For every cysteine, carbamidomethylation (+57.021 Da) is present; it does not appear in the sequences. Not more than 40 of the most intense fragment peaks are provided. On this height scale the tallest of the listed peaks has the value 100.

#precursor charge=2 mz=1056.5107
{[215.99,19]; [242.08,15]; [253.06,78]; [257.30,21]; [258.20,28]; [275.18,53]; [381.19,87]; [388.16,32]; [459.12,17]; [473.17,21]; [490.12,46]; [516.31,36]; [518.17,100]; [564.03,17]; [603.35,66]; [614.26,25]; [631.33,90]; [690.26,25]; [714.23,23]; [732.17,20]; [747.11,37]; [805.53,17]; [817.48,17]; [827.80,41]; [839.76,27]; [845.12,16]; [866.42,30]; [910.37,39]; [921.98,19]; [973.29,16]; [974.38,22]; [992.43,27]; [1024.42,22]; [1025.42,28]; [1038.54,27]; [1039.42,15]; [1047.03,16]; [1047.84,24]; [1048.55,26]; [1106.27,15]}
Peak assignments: 275.18 (y2 +QK); 388.16 (y3 +L); 459.12 (y4 +A); 516.31 (y5 +G); 603.35 (y6 +S); 690.26 (y7 +S); 747.11 (y8 +G); 910.37 (y9 +Y); 1024.42 (y10 +N); 866.42 (y16++); 253.06 (b2 +DH); 381.19 (b3 +Q); 518.17 (b4 +H); 631.33 (b5 +I); 732.17 (b6 +T); 973.29 (b8 +IQ); 258.20 (y2-NH3); 614.26 (b5-NH3); 714.23 (b6-H2O); 490.12 (a4); 817.48 (a7)
Sequence: DHQHITIQDNYGSSGALQK (confidence 0.99)
Mods: none; Formula: C89H138N28O32; Mass error: +1.7 ppm; Cleavages seen: 15 of 18; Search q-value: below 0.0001; Species: Bacillus subtilis; Neutral mass: 2111.007 Da; Stretches of unproven order: D1-H2, I7-Q8, Q18-K19

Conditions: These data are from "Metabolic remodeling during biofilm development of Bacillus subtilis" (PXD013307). Origin (species): Bacillus subtilis subsp. subtilis NCIB 3610 = ATCC 6051 = DSM 10. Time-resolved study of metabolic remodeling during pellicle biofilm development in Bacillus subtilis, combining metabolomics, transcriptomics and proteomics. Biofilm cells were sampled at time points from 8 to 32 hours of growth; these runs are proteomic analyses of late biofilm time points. Sample details: strain: NCIB 3610; material: pellicle biofilm cells; time: 32 h. Peptides were produced with trypsin as the protease. MS2 fragmentation method: HCD. MS2 resolution: low (0.5 m/z tolerance).